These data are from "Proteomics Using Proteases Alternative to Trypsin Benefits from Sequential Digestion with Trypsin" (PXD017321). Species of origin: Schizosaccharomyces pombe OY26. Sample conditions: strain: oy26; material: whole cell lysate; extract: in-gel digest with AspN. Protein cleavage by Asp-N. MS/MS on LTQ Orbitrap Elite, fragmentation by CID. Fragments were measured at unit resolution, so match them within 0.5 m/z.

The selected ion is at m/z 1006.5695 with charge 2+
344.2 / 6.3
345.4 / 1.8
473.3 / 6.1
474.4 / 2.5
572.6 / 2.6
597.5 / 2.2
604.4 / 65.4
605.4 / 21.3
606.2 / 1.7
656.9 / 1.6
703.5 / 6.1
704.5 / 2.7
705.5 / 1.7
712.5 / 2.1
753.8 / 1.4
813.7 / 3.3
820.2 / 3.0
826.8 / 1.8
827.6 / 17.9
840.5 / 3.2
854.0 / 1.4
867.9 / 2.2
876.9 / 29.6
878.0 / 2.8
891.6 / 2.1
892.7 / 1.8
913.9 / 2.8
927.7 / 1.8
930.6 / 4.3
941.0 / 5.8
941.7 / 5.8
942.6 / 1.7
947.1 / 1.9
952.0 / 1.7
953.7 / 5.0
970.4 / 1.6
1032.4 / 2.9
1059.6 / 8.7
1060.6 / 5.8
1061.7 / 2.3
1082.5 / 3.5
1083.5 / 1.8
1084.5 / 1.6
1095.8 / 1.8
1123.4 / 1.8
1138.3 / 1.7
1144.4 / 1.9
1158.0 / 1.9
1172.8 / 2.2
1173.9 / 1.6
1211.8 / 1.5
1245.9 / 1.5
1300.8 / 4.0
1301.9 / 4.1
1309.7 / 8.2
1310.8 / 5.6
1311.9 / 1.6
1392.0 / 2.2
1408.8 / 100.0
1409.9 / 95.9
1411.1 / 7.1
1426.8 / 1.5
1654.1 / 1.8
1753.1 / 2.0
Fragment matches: y(5) (604.4); y(6) (703.5); y(8) (930.6); y(9) (1059.6); y(10) (1172.8); y(12) (1300.8); b(6) (712.5); b(8) (840.5); b(9) (953.7); b(10) (1082.5); b(12) (1309.7); b(13) (1408.8); b(16)²⁺ (876.9); y(5) M+1 (605.4); y(6) M+1 (704.5); y(9) M+1 (1060.6); b(10) M+1 (1083.5); y(10) M+1 (1173.9); y(12) M+1 (1301.9); b(12) M+1 (1310.8); b(13) M+1 (1409.9)
Assignment: DLLQELGAIEKVVPFVEL, very high
Molecular formula: C94H154N20O28
Monoisotopic mass: 2011.1241 Da
Error: +0.2 ppm
Backbone bonds with an ion: 7 of 17
Protein: 26S proteasome regulatory subunit rpn1 (rpn1, P87048)
Protein positions: 208-225
Precursor neutral mass: 2011.124 Da
Residues the ladder does not order: D1-L6, G7-A8, K11-V12, P14-V16, E17-L18